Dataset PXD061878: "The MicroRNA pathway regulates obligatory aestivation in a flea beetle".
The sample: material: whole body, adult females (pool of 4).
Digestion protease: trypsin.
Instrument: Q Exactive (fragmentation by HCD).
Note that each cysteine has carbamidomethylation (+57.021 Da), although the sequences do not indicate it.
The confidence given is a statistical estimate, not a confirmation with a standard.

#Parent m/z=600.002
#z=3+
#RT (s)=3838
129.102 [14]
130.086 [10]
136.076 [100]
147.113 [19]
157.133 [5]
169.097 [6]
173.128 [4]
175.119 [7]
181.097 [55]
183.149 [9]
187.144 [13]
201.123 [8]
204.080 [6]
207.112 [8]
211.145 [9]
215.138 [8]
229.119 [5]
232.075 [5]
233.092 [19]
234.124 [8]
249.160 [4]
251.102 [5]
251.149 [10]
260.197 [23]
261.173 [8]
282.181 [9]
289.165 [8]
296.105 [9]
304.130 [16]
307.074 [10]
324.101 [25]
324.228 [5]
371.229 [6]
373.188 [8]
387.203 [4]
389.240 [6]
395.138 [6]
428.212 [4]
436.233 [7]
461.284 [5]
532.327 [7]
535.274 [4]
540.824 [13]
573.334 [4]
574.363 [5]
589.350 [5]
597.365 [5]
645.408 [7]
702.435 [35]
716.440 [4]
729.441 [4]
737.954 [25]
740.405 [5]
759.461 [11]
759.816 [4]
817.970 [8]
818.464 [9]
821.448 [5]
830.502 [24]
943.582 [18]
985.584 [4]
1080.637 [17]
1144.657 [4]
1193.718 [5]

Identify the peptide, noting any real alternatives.
* YCAPLLHLAGITVEIK, secure

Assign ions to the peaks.
147.113: y(1)+; 260.197: y(2)+; 389.240: y(3)+; 589.350: y(5)+; 702.435: y(6)+; 759.461: y(7)+; 830.502: y(8)+; 943.582: y(9)+; 1080.637: y(10)+; 540.824: y(10)++; 1193.718: y(11)+; 597.365: y(11)++; 737.954: y(14)++; 817.970: y(15)++; 324.101: b(2)+; 395.138: b(3)+; 428.212: b(7)++; 129.102: y(1)-H2O+; 130.086: y(1)-NH3+; 371.229: y(3)-H2O+; 729.441: y(14)-NH3++; 296.105: a(2)+; 169.097: internal-AP; 173.128: internal-TV-CO; 183.149: internal-PL-CO; 187.144: internal-IT-CO; 201.123: internal-TV; 204.080: internal-CA-CO; 211.145: internal-PL; 215.138: internal-IT; 229.119: internal-VE; 232.075: internal-CA; 251.149: internal-LH; 282.181: internal-APL; 324.228: internal-PLL; 461.284: internal-PLLH; 645.408: internal-PLLHLA; 136.076: imm. Y

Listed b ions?
b2, b3 and b7.

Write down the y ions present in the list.
y1, y2, y3, y5, y6, y7, y8, y9, y10, y11, y14 and y15.

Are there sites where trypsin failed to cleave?
Missed sites: 0.